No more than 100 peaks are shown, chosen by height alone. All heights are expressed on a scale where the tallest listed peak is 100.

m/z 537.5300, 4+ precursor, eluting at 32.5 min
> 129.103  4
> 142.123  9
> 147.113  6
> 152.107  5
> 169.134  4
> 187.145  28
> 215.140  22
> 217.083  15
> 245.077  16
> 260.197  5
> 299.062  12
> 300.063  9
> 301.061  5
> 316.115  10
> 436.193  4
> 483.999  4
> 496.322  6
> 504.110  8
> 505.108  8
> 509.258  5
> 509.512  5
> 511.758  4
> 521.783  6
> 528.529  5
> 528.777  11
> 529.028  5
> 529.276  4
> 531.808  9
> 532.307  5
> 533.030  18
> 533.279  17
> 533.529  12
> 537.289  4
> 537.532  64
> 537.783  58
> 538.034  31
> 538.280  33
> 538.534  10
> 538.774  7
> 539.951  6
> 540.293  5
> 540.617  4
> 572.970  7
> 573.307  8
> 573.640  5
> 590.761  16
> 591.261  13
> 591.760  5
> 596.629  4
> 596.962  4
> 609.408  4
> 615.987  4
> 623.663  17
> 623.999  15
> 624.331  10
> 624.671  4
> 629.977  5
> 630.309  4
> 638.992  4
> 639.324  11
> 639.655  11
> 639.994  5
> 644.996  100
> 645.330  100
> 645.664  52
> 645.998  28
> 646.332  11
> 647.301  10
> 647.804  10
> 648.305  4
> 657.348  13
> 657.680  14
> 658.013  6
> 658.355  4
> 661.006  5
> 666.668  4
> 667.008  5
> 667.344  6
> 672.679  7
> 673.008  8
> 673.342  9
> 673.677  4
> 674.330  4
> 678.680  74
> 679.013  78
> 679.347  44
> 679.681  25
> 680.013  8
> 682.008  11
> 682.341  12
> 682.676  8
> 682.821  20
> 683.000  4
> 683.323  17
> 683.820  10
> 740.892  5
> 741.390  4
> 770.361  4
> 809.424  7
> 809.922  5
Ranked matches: {"LTSEVHM[+15.9949]RDPNNQLHVIK": "99%"}
Formula: C91H151N29O29S
Theoretical neutral mass: 2146.0953 Da
Error: -2.1 ppm
Neutral mass: 2146.091 Da
Peaks accounted for:
129.10 y_1-H2O+
147.11 y_1+
187.15 a_2+
215.14 b_2+
217.08 int. SE
260.20 y_2+
484.00 y_16++++
496.32 y_4+
509.26 y_17++++
509.51 y_17++++ isotope
531.81 y_9++
532.31 y_9++ isotope
533.03 precursor-H2O++++
533.28 precursor-NH3++++
533.53 precursor-NH3++++ isotope
537.53 precursor++++
537.78 precursor++++ isotope
538.03 precursor++++ 2nd isotope
538.28 precursor++++ 3rd isotope
539.95 y_13+++
572.97 y_14+++
573.31 y_14+++ isotope
573.64 y_14+++ 2nd isotope
609.41 y_5+
615.99 y_15+++
629.98 b_16+++
630.31 b_16+++ isotope
645.00 y_16+++
645.33 y_16+++ isotope
645.66 y_16+++ 2nd isotope
646.00 y_16+++ 3rd isotope
678.68 y_17+++
679.01 y_17+++ isotope
679.35 y_17+++ 2nd isotope
679.68 y_17+++ 3rd isotope
740.89 y_12++
741.39 y_12++ isotope
809.42 y_13++
809.92 y_13++ isotope

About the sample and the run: Organism(s): Homo sapiens. Digestion protease: trypsin. The data were collected using HCD fragmentation.